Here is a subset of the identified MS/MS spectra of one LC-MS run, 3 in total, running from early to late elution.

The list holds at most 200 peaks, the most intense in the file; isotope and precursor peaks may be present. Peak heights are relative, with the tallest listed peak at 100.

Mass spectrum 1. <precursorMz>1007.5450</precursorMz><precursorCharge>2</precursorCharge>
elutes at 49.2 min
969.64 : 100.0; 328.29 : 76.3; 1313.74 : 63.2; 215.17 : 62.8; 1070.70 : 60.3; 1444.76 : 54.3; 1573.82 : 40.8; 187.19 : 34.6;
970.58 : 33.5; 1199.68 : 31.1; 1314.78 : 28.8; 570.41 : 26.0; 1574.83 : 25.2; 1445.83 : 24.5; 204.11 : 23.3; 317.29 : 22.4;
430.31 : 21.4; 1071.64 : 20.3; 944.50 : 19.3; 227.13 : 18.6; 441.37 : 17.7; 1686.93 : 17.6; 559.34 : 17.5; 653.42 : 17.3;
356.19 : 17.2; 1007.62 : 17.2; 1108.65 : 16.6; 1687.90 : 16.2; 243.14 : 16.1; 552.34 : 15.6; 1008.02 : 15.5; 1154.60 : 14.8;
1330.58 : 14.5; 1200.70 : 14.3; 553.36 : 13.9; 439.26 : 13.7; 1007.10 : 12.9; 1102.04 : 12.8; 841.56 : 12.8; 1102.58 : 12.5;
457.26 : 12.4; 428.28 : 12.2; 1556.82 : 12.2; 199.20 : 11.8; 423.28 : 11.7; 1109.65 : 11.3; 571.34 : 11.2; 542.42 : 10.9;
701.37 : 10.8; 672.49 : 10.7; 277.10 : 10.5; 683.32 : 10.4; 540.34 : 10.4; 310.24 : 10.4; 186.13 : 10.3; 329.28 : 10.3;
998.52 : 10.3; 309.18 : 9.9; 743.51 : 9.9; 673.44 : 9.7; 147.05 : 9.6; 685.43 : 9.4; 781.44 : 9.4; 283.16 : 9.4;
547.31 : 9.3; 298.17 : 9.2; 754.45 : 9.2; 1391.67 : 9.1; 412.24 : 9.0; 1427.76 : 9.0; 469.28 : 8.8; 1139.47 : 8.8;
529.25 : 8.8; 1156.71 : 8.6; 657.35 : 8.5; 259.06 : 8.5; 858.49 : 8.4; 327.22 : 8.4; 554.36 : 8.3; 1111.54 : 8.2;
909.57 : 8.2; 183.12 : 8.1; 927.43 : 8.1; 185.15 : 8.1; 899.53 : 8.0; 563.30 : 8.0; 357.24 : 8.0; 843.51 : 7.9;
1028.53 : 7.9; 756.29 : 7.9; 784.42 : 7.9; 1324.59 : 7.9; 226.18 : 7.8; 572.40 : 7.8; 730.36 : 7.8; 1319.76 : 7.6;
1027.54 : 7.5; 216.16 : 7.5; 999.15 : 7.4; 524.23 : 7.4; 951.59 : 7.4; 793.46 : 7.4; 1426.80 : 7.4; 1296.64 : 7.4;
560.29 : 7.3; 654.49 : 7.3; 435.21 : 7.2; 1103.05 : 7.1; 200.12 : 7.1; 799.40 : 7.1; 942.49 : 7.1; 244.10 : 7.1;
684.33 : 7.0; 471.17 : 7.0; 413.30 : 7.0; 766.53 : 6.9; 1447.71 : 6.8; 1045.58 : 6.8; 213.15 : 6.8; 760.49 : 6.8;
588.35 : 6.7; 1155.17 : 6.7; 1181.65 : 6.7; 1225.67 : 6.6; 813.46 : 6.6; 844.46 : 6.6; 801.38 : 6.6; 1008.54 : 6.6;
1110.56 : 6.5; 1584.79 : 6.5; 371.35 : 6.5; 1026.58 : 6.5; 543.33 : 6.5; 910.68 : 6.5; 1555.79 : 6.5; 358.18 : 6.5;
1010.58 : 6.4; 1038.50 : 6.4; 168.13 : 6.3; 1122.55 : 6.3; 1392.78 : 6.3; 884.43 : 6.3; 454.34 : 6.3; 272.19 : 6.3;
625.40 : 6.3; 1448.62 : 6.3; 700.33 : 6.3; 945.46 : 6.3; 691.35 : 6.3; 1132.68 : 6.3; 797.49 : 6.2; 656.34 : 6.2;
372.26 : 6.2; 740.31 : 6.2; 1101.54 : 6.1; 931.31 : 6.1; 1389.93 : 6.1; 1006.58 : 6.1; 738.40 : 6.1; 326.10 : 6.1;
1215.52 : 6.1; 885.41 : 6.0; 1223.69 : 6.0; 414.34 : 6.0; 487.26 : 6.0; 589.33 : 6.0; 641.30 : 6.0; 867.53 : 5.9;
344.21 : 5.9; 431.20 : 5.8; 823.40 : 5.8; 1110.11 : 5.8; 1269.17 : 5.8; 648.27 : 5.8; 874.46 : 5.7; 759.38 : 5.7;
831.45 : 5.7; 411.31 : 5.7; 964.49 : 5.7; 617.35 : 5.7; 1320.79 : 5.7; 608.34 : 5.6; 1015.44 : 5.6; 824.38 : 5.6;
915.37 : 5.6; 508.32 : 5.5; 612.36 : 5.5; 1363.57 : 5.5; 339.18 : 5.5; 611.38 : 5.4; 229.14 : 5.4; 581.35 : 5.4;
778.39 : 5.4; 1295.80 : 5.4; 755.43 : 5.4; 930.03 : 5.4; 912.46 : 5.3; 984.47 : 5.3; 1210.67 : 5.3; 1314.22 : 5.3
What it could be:
1. TILLEMNETPEALEILGK (confidence 99%)
Molecular formula: C89H152N20O30S; Theoretical neutral mass: 2013.0704 Da; Intensity explained: 48%; Observed mass: 2013.075 Da; Residues whose order the peaks leave open: T1-I2, P10-E11
Peak assignments: 969.64 -> y9 | 328.29 -> b3 | 1313.74 -> y12 | 215.17 -> b2 | 1070.70 -> y10 | 1444.76 -> y13 | 1573.82 -> y14 | 187.19 -> a2 | 970.58 -> y9 isotope | 1199.68 -> y11 | 570.41 -> b5 | 1574.83 -> y14 isotope | 1445.83 -> y13 isotope | 204.11 -> y2 | 317.29 -> y3 | 430.31 -> y4 | 1071.64 -> y10 isotope | 944.50 -> b8 | 441.37 -> b4 | 1686.93 -> y15 | 559.34 -> y5 | 1687.90 -> y15 isotope | 552.34 -> b5-H2O | 1200.70 -> y11 isotope | 1556.82 -> y14-NH3 or a14 | 423.28 -> b4-H2O | 571.34 -> b5 isotope | 542.42 -> a5 | 701.37 -> b6 | 672.49 -> y6 | 310.24 -> b3-H2O | 186.13 -> y2-H2O | 998.52 -> p-H2O 2+ | 743.51 -> y7 | 147.05 -> y1 | 412.24 -> y4-H2O | 1427.76 -> y13-NH3 or a13 | 657.35 -> y12 2+ | 927.43 -> b8-NH3 | 1028.53 -> b9-NH3 | 1027.54 -> b9-H2O | 951.59 -> y9-H2O | 1426.80 -> y13-H2O | 560.29 -> y5 isotope | 1045.58 -> b9 | 1181.65 -> y11-H2O | 1584.79 -> b14 | 1555.79 -> y14-H2O | 945.46 -> b8 isotope | 797.49 -> b7-H2O | 431.20 -> y4 isotope | 1295.80 -> y12-H2O

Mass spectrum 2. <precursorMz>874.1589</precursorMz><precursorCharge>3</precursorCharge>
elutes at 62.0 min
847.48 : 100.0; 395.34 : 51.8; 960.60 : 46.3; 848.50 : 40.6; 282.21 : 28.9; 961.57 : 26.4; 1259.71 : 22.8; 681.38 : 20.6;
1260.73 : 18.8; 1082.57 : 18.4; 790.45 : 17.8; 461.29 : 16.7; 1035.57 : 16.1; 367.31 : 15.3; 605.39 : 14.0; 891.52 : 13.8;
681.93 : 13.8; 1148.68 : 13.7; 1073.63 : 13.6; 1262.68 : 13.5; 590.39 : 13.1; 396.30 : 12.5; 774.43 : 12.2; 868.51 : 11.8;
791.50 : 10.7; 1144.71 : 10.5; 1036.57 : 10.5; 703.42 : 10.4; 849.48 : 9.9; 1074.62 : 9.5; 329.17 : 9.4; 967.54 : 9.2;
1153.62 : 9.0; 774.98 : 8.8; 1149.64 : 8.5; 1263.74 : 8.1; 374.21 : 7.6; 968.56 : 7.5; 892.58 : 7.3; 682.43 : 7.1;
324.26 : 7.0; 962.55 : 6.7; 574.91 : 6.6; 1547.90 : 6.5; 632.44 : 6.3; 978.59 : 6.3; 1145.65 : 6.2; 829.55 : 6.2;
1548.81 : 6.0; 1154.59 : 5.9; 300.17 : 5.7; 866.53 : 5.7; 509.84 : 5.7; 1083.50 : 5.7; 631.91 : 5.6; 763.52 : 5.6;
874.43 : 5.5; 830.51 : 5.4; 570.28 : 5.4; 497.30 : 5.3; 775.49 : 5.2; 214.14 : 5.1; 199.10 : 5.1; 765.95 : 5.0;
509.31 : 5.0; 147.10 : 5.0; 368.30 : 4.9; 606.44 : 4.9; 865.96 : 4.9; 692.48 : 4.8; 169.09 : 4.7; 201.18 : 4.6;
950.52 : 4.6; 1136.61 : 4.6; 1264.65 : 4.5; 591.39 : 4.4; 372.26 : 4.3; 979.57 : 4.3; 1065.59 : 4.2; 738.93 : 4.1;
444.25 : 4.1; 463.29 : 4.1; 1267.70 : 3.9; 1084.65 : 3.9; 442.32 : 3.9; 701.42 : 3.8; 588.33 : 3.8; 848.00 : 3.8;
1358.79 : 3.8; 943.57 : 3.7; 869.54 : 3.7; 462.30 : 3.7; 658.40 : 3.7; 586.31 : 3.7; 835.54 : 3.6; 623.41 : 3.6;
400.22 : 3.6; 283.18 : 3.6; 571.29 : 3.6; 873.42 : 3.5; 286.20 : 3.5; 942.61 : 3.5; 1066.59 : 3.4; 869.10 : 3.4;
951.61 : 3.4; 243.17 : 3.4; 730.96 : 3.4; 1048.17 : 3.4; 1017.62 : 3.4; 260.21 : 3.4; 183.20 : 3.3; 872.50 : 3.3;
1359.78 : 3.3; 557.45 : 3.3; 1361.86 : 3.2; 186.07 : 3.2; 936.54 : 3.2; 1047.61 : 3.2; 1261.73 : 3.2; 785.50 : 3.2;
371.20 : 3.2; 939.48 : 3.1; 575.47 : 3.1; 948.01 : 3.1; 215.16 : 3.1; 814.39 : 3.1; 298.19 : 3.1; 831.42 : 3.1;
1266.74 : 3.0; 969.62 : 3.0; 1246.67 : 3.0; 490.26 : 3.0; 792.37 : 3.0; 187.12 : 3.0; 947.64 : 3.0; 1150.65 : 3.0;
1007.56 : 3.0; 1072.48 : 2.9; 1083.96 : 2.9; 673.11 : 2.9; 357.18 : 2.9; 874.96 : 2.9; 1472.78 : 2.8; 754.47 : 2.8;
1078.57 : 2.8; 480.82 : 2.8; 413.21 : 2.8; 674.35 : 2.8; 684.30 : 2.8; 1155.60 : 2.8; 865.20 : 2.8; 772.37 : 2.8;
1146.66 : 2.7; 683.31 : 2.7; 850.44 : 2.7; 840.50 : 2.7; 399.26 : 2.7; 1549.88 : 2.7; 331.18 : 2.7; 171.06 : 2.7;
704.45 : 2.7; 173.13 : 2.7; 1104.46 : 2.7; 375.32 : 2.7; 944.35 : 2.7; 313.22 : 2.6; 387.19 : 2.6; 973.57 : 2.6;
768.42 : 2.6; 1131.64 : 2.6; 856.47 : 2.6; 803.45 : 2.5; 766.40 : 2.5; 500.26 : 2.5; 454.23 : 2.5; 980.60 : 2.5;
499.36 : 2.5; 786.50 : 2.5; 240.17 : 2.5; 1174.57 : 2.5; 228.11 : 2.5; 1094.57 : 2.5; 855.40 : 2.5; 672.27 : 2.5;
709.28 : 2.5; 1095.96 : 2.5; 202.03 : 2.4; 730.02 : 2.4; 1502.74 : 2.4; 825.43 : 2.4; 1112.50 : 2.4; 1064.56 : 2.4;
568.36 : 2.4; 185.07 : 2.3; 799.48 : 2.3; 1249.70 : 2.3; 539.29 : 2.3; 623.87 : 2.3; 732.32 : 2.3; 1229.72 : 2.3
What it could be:
1. APIIPISAQSGLNVDALIGSIESNIK (confidence 99%)
Molecular formula: C116H198N30O38; Theoretical neutral mass: 2619.4483 Da; Intensity explained: 50%; Observed mass: 2619.455 Da; Residues whose order the peaks leave open: A1-P2, P5-I6
Peak assignments: 847.48 -> y8 | 395.34 -> b4 | 960.60 -> y9 | 282.21 -> b3 | 1259.71 -> y12 | 681.38 -> b14 2+ | 1260.73 -> y12 isotope | 790.45 -> y7 | 461.29 -> y4 | 1035.57 -> b11 | 367.31 -> a4 | 605.39 -> b6 | 891.52 -> b9 | 1148.68 -> b12 | 1073.63 -> y10 | 1262.68 -> b13 | 590.39 -> y5 | 396.30 -> b4 isotope | 774.43 -> b16 2+ | 868.51 -> p-H2O 3+ | 791.50 -> y7 isotope | 1144.71 -> y11 | 1036.57 -> b11 isotope | 703.42 -> y6 | 1074.62 -> y10 isotope | 1149.64 -> b12 isotope | 1263.74 -> b13 isotope | 374.21 -> y3 | 892.58 -> b9 isotope | 1547.90 -> b16 | 978.59 -> b10 | 1145.65 -> y11 isotope | 1548.81 -> b16 isotope | 763.52 -> b8 | 147.10 -> y1 | 606.44 -> b6 isotope | 692.48 -> b7 | 169.09 -> b2 | 591.39 -> y5 isotope | 979.57 -> b10 isotope | 1358.79 -> y13 | 462.30 -> y4 isotope | 260.21 -> y2 | 1359.78 -> y13 isotope | 1361.86 -> b14 | 1472.78 -> y14 | 704.45 -> y6 isotope | 375.32 -> y3 isotope

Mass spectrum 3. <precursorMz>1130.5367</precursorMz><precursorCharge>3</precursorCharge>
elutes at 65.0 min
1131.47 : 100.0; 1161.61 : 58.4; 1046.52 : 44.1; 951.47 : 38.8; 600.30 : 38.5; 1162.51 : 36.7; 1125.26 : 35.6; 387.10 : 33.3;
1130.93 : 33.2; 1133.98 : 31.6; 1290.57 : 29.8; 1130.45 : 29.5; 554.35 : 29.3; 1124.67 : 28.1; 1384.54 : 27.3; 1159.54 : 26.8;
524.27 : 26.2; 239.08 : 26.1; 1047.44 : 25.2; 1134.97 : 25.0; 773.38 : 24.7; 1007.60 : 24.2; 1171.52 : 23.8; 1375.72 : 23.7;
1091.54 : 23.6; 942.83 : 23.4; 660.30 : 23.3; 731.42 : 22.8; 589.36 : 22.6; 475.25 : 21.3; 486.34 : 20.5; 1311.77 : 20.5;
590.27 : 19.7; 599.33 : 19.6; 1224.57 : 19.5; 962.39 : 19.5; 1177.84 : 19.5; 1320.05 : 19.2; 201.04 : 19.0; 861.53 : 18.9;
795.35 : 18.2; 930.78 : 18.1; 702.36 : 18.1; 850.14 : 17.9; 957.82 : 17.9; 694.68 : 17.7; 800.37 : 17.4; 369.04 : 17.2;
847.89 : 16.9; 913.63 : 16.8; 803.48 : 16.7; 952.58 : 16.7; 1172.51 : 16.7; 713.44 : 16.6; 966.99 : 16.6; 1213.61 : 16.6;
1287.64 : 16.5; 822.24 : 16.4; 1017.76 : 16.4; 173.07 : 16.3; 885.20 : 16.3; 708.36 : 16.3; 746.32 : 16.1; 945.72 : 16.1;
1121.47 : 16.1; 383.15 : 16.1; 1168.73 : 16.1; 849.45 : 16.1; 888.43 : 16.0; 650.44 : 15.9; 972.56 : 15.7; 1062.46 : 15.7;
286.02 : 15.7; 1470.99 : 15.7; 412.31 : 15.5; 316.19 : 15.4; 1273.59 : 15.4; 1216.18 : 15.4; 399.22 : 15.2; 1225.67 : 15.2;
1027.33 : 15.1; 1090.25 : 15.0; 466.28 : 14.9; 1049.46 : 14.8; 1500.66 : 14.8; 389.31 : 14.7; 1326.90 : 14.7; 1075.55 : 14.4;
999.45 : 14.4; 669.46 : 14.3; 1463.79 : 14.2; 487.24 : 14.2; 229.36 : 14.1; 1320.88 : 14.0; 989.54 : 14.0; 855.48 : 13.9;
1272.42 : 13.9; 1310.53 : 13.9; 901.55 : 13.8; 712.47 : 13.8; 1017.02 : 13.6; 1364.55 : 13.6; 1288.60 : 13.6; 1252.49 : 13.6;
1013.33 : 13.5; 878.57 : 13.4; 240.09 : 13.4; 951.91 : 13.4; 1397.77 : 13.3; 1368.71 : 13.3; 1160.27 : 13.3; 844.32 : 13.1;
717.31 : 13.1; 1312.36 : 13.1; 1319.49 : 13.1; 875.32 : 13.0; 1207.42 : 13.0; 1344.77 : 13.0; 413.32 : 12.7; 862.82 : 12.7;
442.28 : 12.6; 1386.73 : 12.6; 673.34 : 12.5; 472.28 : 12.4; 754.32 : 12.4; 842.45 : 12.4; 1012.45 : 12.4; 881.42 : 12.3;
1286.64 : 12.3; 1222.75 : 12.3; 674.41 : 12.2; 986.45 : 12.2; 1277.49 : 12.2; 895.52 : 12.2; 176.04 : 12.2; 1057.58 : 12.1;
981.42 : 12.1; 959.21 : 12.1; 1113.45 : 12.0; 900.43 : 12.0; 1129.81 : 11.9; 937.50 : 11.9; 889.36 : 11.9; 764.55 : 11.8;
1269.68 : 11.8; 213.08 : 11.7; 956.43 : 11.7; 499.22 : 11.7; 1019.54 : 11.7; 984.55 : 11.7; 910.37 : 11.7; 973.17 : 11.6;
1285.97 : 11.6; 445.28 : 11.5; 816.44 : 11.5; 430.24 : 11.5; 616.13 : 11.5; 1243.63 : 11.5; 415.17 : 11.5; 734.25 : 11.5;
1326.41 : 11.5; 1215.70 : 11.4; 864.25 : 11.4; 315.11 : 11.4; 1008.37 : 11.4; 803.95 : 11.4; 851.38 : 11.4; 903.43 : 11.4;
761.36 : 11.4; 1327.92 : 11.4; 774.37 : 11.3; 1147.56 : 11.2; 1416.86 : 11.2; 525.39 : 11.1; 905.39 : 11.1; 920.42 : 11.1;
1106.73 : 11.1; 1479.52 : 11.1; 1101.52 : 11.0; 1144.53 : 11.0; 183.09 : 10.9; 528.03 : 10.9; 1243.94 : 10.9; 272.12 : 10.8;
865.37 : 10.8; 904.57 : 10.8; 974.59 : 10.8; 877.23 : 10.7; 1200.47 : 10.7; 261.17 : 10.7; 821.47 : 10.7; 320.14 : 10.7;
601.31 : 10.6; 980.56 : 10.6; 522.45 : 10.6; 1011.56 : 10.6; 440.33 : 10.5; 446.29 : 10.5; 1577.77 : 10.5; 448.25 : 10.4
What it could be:
1. VADTVILDVNNEEDQAGQADMPIGYMPNLEK (confidence 90%)
Molecular formula: C144H229N37O53S2; Theoretical neutral mass: 3388.5803 Da; Intensity explained: 12%; Observed mass: 3388.588 Da; Residues whose order the peaks leave open: V1-D3, D8-E13, D14-Q18, A19-D20, P22-I23, G24-Y25, P27-N28, L29-K31
Peak assignments: 1161.61 -> y10 | 951.47 -> y8 | 600.30 -> y5 | 1162.51 -> y10 isotope | 387.10 -> b4 | 1124.67 -> p-H2O 3+ | 731.42 -> y6 | 486.34 -> b5 | 599.33 -> b6 | 286.02 -> b3 | 1049.46 -> b20 2+ | 389.31 -> y3 | 989.54 -> y18 2+ | 712.47 -> b7 | 956.43 -> b18 2+ | 601.31 -> y5 isotope

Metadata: The sample was obtained from Nitrosopumilus maritimus SCM1. Mid-exponential cells; proteins extracted by modified bead-beating method, trypsin digested; LC-MS/MS on Dionex nanoLC coupled to Thermo Orbitrap Fusion. The sample: strain: SCM1; material: whole cells; medium: trace metal clean medium with 1 mM ammonia. Proteolysis: trypsin. MS instrument: Orbitrap Fusion. Fragment tolerance: 0.5 m/z.